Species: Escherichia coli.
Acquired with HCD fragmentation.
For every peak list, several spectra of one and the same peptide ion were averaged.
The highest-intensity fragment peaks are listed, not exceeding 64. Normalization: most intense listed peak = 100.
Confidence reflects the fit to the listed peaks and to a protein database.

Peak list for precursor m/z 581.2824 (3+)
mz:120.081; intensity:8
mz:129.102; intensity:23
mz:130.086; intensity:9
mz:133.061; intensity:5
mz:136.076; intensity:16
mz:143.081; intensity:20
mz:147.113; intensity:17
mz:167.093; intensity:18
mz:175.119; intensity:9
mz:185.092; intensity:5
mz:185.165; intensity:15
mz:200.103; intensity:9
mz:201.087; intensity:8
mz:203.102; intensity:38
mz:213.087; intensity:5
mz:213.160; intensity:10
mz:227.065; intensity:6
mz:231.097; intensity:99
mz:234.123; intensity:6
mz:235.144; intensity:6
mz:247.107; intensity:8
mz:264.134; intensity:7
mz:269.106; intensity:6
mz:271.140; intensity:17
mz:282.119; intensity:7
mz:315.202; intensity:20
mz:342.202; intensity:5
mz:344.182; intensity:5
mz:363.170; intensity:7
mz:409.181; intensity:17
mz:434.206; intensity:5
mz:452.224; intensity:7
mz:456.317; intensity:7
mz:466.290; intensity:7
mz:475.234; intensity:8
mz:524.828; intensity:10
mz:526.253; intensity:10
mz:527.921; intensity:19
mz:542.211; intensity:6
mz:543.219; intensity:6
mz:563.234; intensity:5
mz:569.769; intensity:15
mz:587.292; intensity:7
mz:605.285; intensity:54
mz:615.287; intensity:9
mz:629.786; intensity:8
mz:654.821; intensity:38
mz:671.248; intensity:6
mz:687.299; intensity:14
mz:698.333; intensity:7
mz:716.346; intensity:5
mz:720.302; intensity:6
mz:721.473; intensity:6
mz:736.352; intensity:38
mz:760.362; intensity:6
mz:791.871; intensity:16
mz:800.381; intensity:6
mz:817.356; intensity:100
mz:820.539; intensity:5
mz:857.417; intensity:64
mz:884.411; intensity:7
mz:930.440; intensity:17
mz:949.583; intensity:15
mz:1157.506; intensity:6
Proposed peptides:
1) AAQYVASH[Carbamidomethyl]PGEVC[Carbamidomethyl]PAK, high
Elemental formula: C75H116N22O24S
Theoretical neutral mass: 1740.8254 Da
Explained intensity: 41%
Protein: Alkyl hydroperoxide reductase C (ahpC, P0AE08)
Residues: 154-169
Residues the ladder does not order: G10-V12, P14-A15
Fragment ions: 147.113 [y1+ +K], 315.202 [y3+ +PA], 475.234 [y4+ +C[Carbamidomethyl]], 760.362 [y7+ +GEV], 857.417 [y8+ +P], 526.253 [y9++ +H[Carbamidomethyl]], 569.769 [y10++ +S], 605.285 [y11++ +A], 654.821 [y12++ +V], 736.352 [y13++ +Y], 800.381 [y14++ +Q], 143.081 [b2+ +AA], 271.140 [b3+ +Q], 434.206 [b4+ +Y], 129.102 [y1-H2O+], 130.086 [y1-NH3+], 791.871 [y14-NH3++], 363.170 [int AQY], 452.224 [int VASH[Carbamidomethyl]], 543.219 [int PGEVC[Carbamidomethyl]], 136.076 [Y immonium]